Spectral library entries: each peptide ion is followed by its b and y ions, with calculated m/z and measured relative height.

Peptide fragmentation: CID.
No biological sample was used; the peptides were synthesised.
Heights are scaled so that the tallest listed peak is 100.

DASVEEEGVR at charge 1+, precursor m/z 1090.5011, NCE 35
331.209	5	y3
460.251	7	y4
589.294	10	y5
718.337	1	y6
817.321	3	b8
904.437	6	y8
916.389	1	b9
975.474	100	y9

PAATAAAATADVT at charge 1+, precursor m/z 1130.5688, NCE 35
412.219	2	b5
483.256	6	b6
554.293	8	b7
625.330	18	b8
648.320	2	y7
719.357	1	y8
726.378	12	b9
797.415	12	b10
912.442	75	b11
1011.511	100	b12

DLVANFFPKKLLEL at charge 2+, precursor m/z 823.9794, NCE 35
261.145	2	y2
328.187	21	b3
374.229	3	y3
399.224	9	b4
487.313	2	y4
494.315	3	y8++
513.267	7	b5
516.779	3	b9++
567.850	4	y9++
580.827	41	b10++
615.408	28	y5
624.871	22	y10++
637.369	6	b11++
660.335	83	b6
693.911	19	b12++
709.924	100	y12++
743.503	10	y6
758.432	38	b13++
766.466	38	y13++
807.404	21	b7
840.555	78	y7
987.624	64	y8
1032.551	2	b9
1134.692	25	y9
1160.646	17	b10
1248.735	25	y10
1273.730	19	b11
1319.772	23	y11
1386.814	19	b12
1418.841	2	y12

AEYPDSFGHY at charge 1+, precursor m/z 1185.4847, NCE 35
376.162	9	y3
523.230	9	y4
610.262	38	y5
663.262	2	b6
725.289	8	y6
810.330	7	b7
822.342	100	y7
867.352	7	b8
985.405	94	y8
1004.411	89	b9
1114.448	1	y9

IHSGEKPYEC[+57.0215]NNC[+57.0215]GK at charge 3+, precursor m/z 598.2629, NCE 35
251.150	15	b2
338.182	1	b3
364.165	1	y3
571.224	5	y9++
592.251	63	y5
635.271	2	y10++
728.303	16	y12++
752.281	7	y6
771.819	100	y13++
823.838	3	b14++
840.349	2	y14++
881.324	2	y7
1141.440	3	y9

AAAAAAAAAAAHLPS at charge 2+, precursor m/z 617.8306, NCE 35
203.103	32	y2
285.156	2	b4
316.187	24	y3
356.193	4	b5
427.230	7	b6
453.246	19	y4
460.241	11	b12++
498.267	10	b7
516.783	10	b13++
524.283	17	y5
565.309	19	b14++
569.304	18	b8
582.312	2	y14++
595.320	23	y6
640.341	19	b9
666.357	14	y7
711.378	18	b10
737.394	11	y8
782.416	21	b11
808.431	8	y9
879.468	6	y10
919.474	43	b12
950.505	2	y11
1032.558	100	b13

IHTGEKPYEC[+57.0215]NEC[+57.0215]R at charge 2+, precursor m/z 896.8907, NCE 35
251.150	2	b2
335.150	8	y2
352.198	6	b3
538.262	14	b5
578.235	3	y4
628.263	3	y9++
666.357	16	b6
721.295	4	y11++
738.266	13	y5
763.410	7	b7
771.819	53	y12++
840.349	21	y13++
867.308	10	y6
926.473	2	b8
1030.372	3	y7
1055.516	6	b9
1127.424	100	y8
1215.546	1	b10
1255.519	20	y9
1329.589	1	b11
1384.562	3	y10
1441.583	16	y11
1458.632	7	b12
1542.631	12	y12

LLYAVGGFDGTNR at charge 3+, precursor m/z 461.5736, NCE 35
175.119	8	y1
227.175	74	b2
281.633	8	y5++
289.162	5	y2
355.167	8	y6++
383.678	8	y7++
390.239	28	b3
412.188	36	y8++
447.231	44	y4
497.241	10	y10++
560.344	100	b5
562.258	36	y5
578.773	49	y11++
617.366	15	b6
635.315	5	y12++
674.387	49	b7
709.326	3	y6
821.456	13	b8
936.483	5	b9

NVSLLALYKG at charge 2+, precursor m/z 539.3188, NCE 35
204.134	3	y2
214.119	14	b2
367.198	6	y3
414.235	3	b4
480.282	6	y4
482.297	10	y9++
501.803	100	b9++
527.319	14	b5
551.319	6	y5
598.356	23	b6
664.403	7	y6
711.440	15	b7
777.487	4	y7
864.519	52	y8
874.503	35	b8

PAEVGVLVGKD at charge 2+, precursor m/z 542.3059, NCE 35
169.097	17	b2
262.140	8	y2
298.140	45	b3
319.161	42	y3
344.205	2	y7++
397.208	48	b4
418.230	33	y4
454.230	22	b5
458.261	5	y9++
475.787	20	b10++
531.314	67	y5
553.298	46	b6
630.382	24	y6
666.382	41	b7
687.404	100	y7
765.451	58	b8
786.472	51	y8
822.472	15	b9
915.515	67	y9
950.567	8	b10
986.552	28	y10